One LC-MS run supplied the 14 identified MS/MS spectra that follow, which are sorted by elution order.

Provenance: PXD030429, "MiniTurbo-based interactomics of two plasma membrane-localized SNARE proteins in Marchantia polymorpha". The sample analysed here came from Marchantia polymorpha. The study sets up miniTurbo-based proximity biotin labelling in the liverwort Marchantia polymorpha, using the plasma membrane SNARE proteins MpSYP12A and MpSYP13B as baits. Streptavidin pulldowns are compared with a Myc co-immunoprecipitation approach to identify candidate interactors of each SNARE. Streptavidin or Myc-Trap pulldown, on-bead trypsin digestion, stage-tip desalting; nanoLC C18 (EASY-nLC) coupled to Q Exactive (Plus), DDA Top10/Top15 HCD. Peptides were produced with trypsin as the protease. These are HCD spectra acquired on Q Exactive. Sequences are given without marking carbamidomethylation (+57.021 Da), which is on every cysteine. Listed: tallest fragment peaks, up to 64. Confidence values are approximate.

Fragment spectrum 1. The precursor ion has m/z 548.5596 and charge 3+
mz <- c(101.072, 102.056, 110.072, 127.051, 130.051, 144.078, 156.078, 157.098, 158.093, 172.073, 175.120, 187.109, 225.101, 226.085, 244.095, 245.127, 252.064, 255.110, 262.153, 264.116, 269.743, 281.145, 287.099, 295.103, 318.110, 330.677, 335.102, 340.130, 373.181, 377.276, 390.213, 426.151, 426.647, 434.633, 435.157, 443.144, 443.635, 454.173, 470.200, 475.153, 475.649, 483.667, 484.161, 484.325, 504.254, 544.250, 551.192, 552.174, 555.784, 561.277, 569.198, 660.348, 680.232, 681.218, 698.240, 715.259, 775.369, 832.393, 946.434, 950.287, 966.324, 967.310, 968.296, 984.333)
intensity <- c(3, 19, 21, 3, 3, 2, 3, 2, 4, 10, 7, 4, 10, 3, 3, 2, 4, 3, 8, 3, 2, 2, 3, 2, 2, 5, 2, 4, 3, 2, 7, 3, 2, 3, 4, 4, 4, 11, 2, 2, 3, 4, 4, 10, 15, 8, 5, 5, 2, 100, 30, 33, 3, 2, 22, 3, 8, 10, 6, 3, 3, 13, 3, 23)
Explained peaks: 175.120: y1+ +R; 262.153: y2+ +S; 390.213: y3+ +Q; 504.254: y4+ +N; 561.277: y5+ +G; 281.145: y5++; 660.348: y6+ +V; 330.677: y6++; 775.369: y7+ +D; 832.393: y8+ +G; 946.434: y9+ +N; 225.101: b2+ +HS; 340.130: b3+ +D; 454.173: b4+ +N; 569.198: b5+ +D; 698.240: b6+ +E; 435.157: b8++ +NG; 984.333: b9+ +D; 158.093: y1-NH3+; 245.127: y2-NH3+; 373.181: y3-NH3+; 544.250: y5-NH3+; 551.192: b5-H2O+; 552.174: b5-NH3+; 680.232: b6-H2O+; 681.218: b6-NH3+; 426.151: b8-H2O++; 426.647: b8-NH3++; 966.324: b9-H2O+; 967.310: b9-NH3+; 483.667: b9-H2O++; 484.161: b9-NH3++; 144.078: int NG-CO; 157.098: int VG; 172.073: int NG; 226.085: int EN-H2O; 244.095: int EN; 287.099: int NGD; 101.072: imm Q; 102.056: imm E; 110.072: imm H
Candidates, best first:
  HSDNDENGDVGNQSR | 0.99
Share of listed intensity explained: 85%
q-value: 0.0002

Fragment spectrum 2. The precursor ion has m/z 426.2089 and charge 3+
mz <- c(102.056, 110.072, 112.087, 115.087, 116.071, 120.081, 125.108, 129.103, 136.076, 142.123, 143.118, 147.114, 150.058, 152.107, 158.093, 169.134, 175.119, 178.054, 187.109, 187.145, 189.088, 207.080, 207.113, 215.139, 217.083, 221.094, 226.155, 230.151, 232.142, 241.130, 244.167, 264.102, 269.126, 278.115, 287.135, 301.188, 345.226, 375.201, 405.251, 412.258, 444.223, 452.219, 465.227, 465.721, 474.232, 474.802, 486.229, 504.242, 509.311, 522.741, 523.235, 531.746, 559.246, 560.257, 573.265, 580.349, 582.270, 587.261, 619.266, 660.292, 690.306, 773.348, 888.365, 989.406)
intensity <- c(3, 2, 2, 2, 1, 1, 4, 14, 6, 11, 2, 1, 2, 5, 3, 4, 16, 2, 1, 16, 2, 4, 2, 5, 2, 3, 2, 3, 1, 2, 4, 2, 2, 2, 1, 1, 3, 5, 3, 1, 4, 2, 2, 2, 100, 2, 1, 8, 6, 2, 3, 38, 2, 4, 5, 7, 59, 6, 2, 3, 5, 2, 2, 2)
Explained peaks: 175.119: y1+ +R; 375.201: y3+ +AE; 504.242: y4+ +E; 619.266: y5+ +D; 690.306: y6+ +A; 474.232: y8++ +TR; 531.746: y9++ +D; 582.270: y10++ +T; 215.139: b2+ +LT; 158.093: y1-NH3+; 287.135: y2-NH3+; 486.229: y4-H2O+; 465.227: y8-H2O++; 465.721: y8-NH3++; 522.741: y9-H2O++; 523.235: y9-NH3++; 573.265: y10-H2O++; 187.145: a2+; 189.088: int TD-CO; 217.083: int TD; 444.223: int DTRA; 102.056: imm E; 112.087: imm R-NH3
Candidates, best first:
  LTDTRADEAER | 0.99
Share of listed intensity explained: 69%
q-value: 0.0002

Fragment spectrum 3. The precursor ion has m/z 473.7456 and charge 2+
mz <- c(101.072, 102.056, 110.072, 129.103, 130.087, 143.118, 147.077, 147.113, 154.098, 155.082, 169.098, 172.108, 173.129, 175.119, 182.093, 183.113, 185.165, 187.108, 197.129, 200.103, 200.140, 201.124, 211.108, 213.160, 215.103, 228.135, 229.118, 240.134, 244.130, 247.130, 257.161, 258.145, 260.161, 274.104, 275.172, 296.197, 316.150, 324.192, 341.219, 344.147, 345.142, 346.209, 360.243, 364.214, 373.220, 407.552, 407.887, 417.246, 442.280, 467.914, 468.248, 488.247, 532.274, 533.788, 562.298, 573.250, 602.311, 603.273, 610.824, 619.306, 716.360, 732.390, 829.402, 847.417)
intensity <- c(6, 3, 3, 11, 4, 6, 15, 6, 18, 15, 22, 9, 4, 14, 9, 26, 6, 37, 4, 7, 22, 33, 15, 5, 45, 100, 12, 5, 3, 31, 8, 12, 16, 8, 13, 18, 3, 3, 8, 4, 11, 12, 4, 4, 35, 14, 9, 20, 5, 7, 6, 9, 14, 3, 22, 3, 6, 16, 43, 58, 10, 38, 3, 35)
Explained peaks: 147.113: y1+ +K; 275.172: y2+ +Q; 346.209: y3+ +A; 417.246: y4+ +A; 532.274: y5+ +D; 619.306: y6+ +S; 732.390: y7+ +I; 847.417: y8+ +D; 215.103: b2+ +VD; 129.103: y1-H2O+; 130.087: y1-NH3+; 257.161: y2-H2O+; 258.145: y2-NH3+; 829.402: y8-H2O+; 187.108: a2+; 274.104: int SDA; 316.150: int DIS; 345.142: int SDAA; 101.072: imm Q
Candidates, best first:
  VDISDAAQK | 0.99
Share of listed intensity explained: 35%
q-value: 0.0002

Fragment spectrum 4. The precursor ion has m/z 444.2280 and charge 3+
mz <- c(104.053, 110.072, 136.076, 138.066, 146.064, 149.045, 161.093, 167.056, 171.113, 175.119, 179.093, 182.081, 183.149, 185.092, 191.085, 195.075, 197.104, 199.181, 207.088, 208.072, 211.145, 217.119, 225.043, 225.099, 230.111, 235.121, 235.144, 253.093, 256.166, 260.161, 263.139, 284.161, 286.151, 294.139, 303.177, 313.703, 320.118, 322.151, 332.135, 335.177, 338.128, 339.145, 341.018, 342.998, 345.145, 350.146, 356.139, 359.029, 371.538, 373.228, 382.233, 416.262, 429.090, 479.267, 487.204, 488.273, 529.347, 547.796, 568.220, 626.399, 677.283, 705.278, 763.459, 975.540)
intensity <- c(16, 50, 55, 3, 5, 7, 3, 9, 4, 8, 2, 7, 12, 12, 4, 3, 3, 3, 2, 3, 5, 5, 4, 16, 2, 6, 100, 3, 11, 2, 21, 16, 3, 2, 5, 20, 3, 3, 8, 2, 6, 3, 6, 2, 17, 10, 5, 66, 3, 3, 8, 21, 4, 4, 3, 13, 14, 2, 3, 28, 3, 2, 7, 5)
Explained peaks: 175.119: y1+ +R; 303.177: y2+ +Q; 416.262: y3+ +I; 529.347: y4+ +L; 626.399: y5+ +P; 313.703: y5++; 763.459: y6+ +H; 382.233: y6++; 975.540: y8+ +PD; 488.273: y8++; 371.538: y9+++ +H; 356.139: b3+ +MSH; 568.220: b5+ +PD; 705.278: b6+ +H; 286.151: y2-NH3+; 479.267: y8-H2O++; 547.796: y9-H2O++; 338.128: b3-H2O+; 191.085: a2+; 677.283: a6+; 322.151: int SHP; 350.146: int HPD; 487.204: int HPDH; 104.053: imm M; 110.072: imm H
Candidates, best first:
  MSHPDHPLIQR | 0.99
Share of listed intensity explained: 36%
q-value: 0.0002

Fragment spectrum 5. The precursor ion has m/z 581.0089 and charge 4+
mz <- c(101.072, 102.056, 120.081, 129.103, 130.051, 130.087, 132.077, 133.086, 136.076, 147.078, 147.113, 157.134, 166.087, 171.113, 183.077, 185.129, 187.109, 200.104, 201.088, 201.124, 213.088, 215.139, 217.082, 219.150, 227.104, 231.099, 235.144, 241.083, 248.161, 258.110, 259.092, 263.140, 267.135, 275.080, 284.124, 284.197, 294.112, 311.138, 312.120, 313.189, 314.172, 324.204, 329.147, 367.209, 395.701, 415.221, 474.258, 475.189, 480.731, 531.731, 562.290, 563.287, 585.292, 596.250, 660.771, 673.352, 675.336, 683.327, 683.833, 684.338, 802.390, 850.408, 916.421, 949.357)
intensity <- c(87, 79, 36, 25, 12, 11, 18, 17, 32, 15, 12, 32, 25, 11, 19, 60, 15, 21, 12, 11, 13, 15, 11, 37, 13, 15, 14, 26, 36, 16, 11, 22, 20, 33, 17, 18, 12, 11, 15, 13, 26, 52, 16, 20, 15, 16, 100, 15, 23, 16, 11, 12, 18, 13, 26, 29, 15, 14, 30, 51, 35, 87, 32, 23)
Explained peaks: 147.113: y1+ +K; 248.161: y2+ +T; 474.258: y4+ +PE; 673.352: y6+ +AQ; 802.390: y7+ +E; 275.080: b2+ +NC; 949.357: b8+; 475.189: b8++; 531.731: b9++ +I; 596.250: b10++ +E; 660.771: b11++ +E; 129.103: y1-H2O+; 130.087: y1-NH3+; 585.292: y5-NH3+; 311.138: int EAQ-H2O; 314.172: int AEI; 329.147: int EAQ; 101.072: imm Q; 102.056: imm E
Candidates, best first:
  NCTCGRAEIEEAQEAQPETK | 0.99
Share of listed intensity explained: 38%
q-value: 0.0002

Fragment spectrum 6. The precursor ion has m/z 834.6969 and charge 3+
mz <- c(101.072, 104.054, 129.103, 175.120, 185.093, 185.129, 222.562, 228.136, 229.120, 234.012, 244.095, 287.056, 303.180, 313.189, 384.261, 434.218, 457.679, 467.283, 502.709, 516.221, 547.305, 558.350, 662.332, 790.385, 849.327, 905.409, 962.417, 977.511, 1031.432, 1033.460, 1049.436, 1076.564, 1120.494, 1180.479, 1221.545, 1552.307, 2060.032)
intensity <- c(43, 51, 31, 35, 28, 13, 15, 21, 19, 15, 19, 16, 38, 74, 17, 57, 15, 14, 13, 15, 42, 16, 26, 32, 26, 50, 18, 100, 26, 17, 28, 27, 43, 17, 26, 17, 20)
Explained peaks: 175.120: y1+ +R; 303.180: y2+ +Q; 434.218: y3+ +M; 547.305: y4+ +I; 662.332: y5+ +D; 790.385: y6+ +Q; 905.409: y7+ +D; 1033.460: y8+ +Q; 1120.494: y9+ +S; 1221.545: y10+ +T; 849.327: b7+; 962.417: b8+ +I; 1049.436: b9+ +S; 1180.479: b10+ +M; 1031.432: b9-H2O+; 516.221: b9-H2O++; 229.120: int DI; 101.072: imm Q; 104.054: imm M
Candidates, best first:
  KTDEDMEISMTTSQDQDIMQR | 0.99
Share of listed intensity explained: 56%
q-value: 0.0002

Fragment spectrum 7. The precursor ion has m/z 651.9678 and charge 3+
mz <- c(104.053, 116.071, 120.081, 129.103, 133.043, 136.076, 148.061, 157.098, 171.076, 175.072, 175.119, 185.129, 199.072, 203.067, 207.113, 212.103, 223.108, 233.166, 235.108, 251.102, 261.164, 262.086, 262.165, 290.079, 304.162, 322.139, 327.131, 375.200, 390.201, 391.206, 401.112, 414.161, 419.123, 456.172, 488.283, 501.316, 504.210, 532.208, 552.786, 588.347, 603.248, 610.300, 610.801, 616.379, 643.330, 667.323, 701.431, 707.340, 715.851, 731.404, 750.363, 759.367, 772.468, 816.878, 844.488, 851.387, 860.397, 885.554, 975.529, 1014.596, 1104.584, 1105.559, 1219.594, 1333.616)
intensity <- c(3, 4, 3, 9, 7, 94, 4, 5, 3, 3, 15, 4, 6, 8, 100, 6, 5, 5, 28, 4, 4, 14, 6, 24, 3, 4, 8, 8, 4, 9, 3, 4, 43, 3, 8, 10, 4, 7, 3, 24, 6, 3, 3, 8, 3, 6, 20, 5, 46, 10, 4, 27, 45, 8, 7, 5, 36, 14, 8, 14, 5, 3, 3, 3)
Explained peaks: 175.119: y1+ +R; 304.162: y2+ +E; 375.200: y3+ +A; 488.283: y4+ +L; 616.379: y5+ +K; 731.404: y6+ +D; 844.488: y7+ +I; 975.529: y8+ +M; 552.786: y9++ +E; 1219.594: y10+ +D; 610.300: y10++; 667.323: y11++ +N; 715.851: y12++ +P; 759.367: y13++ +S; 816.878: y14++ +D; 860.397: y15++ +S; 235.108: b2+ +AY; 322.139: b3+ +S; 707.340: y12-NH3++; 750.363: y13-H2O++; 851.387: y15-H2O++; 207.113: a2+; 175.072: int SD-CO; 185.129: int LA; 203.067: int SD; 212.103: int PN; 223.108: int YS-CO; 251.102: int YS; 327.131: int PND; 414.161: int DSPN; 456.172: int PNDE; 104.053: imm M; 136.076: imm Y; 610.801: y10++ isotope
Candidates, best first:
  AYSDSPNDEMIDKLAER | 0.99
Share of listed intensity explained: 61%
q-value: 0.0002

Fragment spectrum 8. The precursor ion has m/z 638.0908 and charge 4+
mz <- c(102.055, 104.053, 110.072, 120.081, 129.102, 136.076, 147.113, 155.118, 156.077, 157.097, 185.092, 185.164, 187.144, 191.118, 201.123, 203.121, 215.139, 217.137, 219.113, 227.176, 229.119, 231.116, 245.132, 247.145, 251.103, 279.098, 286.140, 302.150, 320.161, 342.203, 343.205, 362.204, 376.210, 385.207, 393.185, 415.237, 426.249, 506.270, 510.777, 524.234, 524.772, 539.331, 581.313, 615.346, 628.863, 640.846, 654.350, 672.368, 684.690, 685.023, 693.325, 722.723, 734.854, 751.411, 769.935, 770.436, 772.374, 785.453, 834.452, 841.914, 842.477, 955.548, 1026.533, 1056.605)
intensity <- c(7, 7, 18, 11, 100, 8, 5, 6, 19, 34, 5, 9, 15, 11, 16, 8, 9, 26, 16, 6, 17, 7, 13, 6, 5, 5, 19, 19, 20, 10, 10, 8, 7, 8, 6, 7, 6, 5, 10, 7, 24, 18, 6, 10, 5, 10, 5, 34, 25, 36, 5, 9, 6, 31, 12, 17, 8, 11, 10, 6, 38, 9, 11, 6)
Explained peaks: 147.113: y1+ +K; 640.846: y12++; 1026.533: y19++; 684.690: y19+++; 157.097: b2+ +GV; 286.140: b3+ +E; 385.207: b4+ +V; 201.123: y2-NH3+; 129.102: a2+; 342.203: int EVL; 393.185: int PSAH; 506.270: int PSAHI; 102.055: imm E; 110.072: imm H; 685.023: y19+++ isotope
Candidates, best first:
  GVEVLPSAHIEHPESLADLHTVAK | 0.90
Share of listed intensity explained: 35%
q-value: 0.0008

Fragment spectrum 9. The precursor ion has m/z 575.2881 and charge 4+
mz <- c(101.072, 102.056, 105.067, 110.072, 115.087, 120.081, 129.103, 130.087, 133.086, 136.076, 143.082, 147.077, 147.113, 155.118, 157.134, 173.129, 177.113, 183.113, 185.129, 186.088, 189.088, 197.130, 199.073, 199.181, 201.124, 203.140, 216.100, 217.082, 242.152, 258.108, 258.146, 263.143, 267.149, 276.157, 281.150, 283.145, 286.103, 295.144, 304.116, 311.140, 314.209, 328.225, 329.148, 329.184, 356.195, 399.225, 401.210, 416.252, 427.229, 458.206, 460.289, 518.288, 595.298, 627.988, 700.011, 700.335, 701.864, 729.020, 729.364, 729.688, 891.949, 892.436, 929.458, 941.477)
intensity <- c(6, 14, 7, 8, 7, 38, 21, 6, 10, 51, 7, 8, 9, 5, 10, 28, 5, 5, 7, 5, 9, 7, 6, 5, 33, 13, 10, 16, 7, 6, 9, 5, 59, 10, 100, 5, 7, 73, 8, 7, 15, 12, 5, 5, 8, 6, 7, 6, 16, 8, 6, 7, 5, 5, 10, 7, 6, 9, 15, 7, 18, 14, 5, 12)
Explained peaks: 147.113: y1+ +K; 276.157: y2+ +E; 518.288: y4+ +LE; 701.864: y11++; 891.949: y14++ +GWH; 941.477: y15++ +V; 627.988: y15+++; 700.011: y17+++ +SE; 729.020: y18+++ +S; 201.124: b2+ +LS; 129.103: y1-H2O+; 130.087: y1-NH3+; 258.146: y2-H2O+; 183.113: b2-H2O+; 173.129: a2+; 286.103: int SSE-H2O; 304.116: int SSE; 102.056: imm E; 110.072: imm H; 136.076: imm Y
Candidates, best first:
  LSSEVGWHHYDIVKELEEK | 0.90
Share of listed intensity explained: 32%
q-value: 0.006

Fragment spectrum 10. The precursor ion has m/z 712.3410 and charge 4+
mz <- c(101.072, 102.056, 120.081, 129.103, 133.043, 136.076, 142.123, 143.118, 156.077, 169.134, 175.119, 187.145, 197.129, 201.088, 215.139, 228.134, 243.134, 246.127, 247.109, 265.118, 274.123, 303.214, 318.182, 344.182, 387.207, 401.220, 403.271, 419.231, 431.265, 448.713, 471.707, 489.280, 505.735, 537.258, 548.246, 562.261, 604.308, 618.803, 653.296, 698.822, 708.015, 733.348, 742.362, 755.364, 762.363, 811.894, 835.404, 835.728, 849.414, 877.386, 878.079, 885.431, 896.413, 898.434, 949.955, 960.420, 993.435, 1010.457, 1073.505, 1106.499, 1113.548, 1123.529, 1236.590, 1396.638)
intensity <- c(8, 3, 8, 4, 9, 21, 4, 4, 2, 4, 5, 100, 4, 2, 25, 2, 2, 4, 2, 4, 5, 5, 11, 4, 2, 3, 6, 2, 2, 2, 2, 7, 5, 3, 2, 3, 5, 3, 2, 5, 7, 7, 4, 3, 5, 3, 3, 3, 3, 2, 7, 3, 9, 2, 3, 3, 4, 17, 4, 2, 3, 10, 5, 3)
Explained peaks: 175.119: y1+ +R; 303.214: y2+ +K; 489.280: y4+ +GE; 604.308: y5+ +D; 733.348: y6+ +E; 896.413: y7+ +Y; 448.713: y7++; 1010.457: y8+ +N; 505.735: y8++; 1123.529: y9+ +I; 618.803: y10++ +L; 1396.638: y11+ +C; 698.822: y11++; 755.364: y12++ +I; 742.362: y18+++; 878.079: y21+++ +EYD; 215.139: b2+ +TI; 344.182: b3+ +E; 993.435: y8-NH3+; 1106.499: y9-NH3+; 197.129: b2-H2O+; 187.145: a2+; 228.134: int IN; 243.134: int IE; 246.127: int IC-CO; 274.123: int IC; 387.207: int ICL; 102.056: imm E; 133.043: imm C(cam); 136.076: imm Y
Candidates, best first:
  TIEYDPNRNAYICLINYEDGEKR | 0.99
Share of listed intensity explained: 69%
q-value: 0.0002

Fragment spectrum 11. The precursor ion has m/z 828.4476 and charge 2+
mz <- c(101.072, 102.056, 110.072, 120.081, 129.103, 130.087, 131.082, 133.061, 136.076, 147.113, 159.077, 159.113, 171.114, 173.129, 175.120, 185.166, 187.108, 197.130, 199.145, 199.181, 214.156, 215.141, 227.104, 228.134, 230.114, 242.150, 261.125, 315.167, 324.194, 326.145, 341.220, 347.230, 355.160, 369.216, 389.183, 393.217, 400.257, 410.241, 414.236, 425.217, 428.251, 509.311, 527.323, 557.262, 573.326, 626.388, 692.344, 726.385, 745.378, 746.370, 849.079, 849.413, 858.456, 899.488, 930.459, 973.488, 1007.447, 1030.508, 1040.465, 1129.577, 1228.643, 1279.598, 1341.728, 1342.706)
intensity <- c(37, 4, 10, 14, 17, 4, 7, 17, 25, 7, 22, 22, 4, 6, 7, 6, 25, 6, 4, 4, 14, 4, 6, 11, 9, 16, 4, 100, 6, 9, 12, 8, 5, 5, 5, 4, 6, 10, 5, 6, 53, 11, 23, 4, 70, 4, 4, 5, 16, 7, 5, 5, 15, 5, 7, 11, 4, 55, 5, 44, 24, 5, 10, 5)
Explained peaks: 147.113: y1+ +K; 347.230: y3+ +SL; 573.326: y5+ +PE; 745.378: y7+ +GD; 858.456: y8+ +L; 973.488: y9+ +D; 1030.508: y10+ +G; 1129.577: y11+ +V; 1228.643: y12+ +V; 1341.728: y13+ +I; 187.108: b2+ +SV; 315.167: b3+ +Q; 428.251: b4+ +I; 527.323: b5+ +V; 626.388: b6+ +V; 129.103: y1-H2O+; 130.087: y1-NH3+; 726.385: y14-H2O++; 410.241: b4-H2O+; 509.311: b5-H2O+; 159.113: a2+; 400.257: a4+; 171.114: int LG; 199.145: int VV; 214.156: int QI-CO; 227.104: int PE; 228.134: int VQ; 242.150: int QI; 341.220: int VQI; 101.072: imm Q; 102.056: imm E
Candidates, best first:
  SVQIVVGDLGDPESLK | 0.99
Share of listed intensity explained: 73%
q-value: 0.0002

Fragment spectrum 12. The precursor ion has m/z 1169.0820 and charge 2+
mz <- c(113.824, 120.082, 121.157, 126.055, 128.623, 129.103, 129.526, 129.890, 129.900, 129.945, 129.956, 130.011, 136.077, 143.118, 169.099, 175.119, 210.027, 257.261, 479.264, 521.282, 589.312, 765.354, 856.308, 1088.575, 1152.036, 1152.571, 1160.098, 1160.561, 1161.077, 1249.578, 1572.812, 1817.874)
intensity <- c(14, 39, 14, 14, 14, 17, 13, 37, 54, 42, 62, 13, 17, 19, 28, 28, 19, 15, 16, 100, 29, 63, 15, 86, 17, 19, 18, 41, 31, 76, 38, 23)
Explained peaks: 175.119: y1+ +R; 521.282: y4+ +QAF; 765.354: y6+ +ED; 1249.578: y10+; 589.312: b5+; 1088.575: b10+; 1572.812: b14+; 1160.561: precursor-NH3++; 120.082: imm F
Candidates, best first:
  GRVFEISLADLQQDEDQAFR | 0.90
Share of listed intensity explained: 48%
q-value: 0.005

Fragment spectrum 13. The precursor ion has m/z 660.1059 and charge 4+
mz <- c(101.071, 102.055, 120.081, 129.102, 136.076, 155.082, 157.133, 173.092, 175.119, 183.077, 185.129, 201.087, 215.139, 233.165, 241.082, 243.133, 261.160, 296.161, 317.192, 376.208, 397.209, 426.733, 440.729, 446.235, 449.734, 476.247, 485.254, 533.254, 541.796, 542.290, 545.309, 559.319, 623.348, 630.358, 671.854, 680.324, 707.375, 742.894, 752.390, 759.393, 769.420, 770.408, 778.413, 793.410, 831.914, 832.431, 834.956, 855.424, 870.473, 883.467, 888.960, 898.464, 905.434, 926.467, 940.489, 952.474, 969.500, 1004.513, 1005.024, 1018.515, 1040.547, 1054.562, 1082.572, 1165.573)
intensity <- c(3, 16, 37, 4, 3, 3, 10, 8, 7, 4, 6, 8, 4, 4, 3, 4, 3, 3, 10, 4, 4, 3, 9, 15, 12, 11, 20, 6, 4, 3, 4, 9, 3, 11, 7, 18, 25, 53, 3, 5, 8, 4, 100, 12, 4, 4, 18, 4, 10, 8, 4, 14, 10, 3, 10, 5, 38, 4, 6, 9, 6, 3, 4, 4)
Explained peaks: 175.119: y1+ +R; 317.192: y3+ +AA; 446.235: y4+ +E; 559.319: y5+ +L; 630.358: y6+ +A; 759.393: y7+ +E; 671.854: y12++; 707.375: y13++ +A; 742.894: y14++ +A; 778.413: y15++ +A; 834.956: y16++ +I; 870.473: y17++ +A; 769.420: b6+; 898.464: b7+ +E; 449.734: b7++; 969.500: b8+ +A; 485.254: b8++; 1082.572: b9+ +I; 541.796: b9++; 883.467: b16++; 1004.513: b18++ +LE; 542.290: y5-NH3+; 1054.562: y10-H2O+; 623.348: b5-NH3+; 752.390: b6-NH3+; 376.208: b6-H2O++; 440.729: b7-H2O++; 952.474: b8-NH3+; 476.247: b8-H2O++; 101.071: a1+; 157.133: int AI-CO; 173.092: int EA-CO; 183.077: int EA-H2O; 185.129: int AI; 201.087: int EA; 215.139: int LE-CO; 243.133: int LE; 102.055: imm E
Candidates, best first:
  QLRLEEEAIAAANRAELEALEAAR | 0.99
Share of listed intensity explained: 74%
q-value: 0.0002

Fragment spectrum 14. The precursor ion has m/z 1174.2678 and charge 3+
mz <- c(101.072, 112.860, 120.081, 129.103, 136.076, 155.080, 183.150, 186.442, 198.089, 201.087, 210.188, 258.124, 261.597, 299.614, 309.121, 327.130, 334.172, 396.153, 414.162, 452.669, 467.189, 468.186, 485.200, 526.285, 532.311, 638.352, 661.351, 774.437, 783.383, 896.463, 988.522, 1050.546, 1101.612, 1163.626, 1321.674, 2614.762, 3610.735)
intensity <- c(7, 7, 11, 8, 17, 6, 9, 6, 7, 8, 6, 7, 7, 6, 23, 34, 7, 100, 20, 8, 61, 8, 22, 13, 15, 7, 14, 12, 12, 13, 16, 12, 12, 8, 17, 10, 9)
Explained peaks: 532.311: y5+; 661.351: y6+ +E; 774.437: y7+ +L; 988.522: y9+ +DV; 1101.612: y10+ +L; 327.130: b3+ +[Gln->pyro-Glu]-QSQ; 414.162: b4+ +S; 485.200: b5+ +A; 129.103: y1-H2O+; 309.121: b3-H2O+; 396.153: b4-H2O+; 467.189: b5-H2O+; 526.285: int PLSVE; 101.072: imm Q; 136.076: imm Y
Candidates, best first:
  [Gln->pyro-Glu]-QSQSAPLSVEEQIATIYTGVNGYLDVLETGQVK | 0.90
Share of listed intensity explained: 66%
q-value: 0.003